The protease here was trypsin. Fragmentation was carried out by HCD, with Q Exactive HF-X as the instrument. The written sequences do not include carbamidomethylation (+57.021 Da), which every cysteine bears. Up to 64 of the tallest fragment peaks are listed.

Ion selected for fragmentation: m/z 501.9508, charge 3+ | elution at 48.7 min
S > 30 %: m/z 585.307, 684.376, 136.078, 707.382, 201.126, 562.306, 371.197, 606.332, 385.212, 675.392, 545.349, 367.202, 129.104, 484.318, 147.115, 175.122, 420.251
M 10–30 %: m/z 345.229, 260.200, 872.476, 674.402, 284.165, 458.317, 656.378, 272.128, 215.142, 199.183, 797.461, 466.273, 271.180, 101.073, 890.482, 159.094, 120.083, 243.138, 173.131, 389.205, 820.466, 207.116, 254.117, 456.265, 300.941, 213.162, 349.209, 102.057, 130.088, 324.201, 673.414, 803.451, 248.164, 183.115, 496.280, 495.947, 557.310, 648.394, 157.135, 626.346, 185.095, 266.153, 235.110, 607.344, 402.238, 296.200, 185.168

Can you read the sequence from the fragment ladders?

Converting the precursor at m/z 501.9508 (3+) to neutral mass gives 1502.831 Da.

y ladder, read from the C-terminal end, beginning with water plus a proton (19.018):
y1 147.115: +128.097 = K
y2 248.164: +101.049 = T
y3 349.209: +101.045 = T
y4 420.251: +71.042 = A
y5 606.332: +186.081 = W
y6 707.382: +101.050 = T
y7 820.466: +113.084 = L/I
MH+ minus the last y ion: 683.37 = a gap, not read here

b ions read from the N-terminal end; the starting point is a proton (1.007):
b? 456.265: +455.258 = a gap, not read here
b? 585.307: +129.042 = E
b? 684.376: +99.069 = V
b? 797.461: +113.085 = L/I

Together the steps give (455.258 Da)EVLTWATTK, with each open stretch written as its mass. Each L may be isoleucine.

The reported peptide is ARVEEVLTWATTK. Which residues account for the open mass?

- ARVE: calculated 455.249, observed 455.258
The whole peptide comes to 1502.809 Da, against 1502.831 measured.

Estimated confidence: 99%
Interpreted peaks:
m/z 102.057: imm E
m/z 129.104: y1-H2O
m/z 130.088: y1-NH3
m/z 147.115: y1
m/z 159.094: imm W
m/z 248.164: y2
m/z 349.209: y3
m/z 402.238: y4-H2O
m/z 420.251: y4
m/z 456.265: b4
m/z 495.947: parent-H2O+++
m/z 496.280: parent-H2O+++ isotope
m/z 557.310: a5
m/z 585.307: b5
m/z 606.332: y5
m/z 656.378: a6
m/z 684.376: b6
m/z 707.382: y6
m/z 797.461: b7
m/z 820.466: y7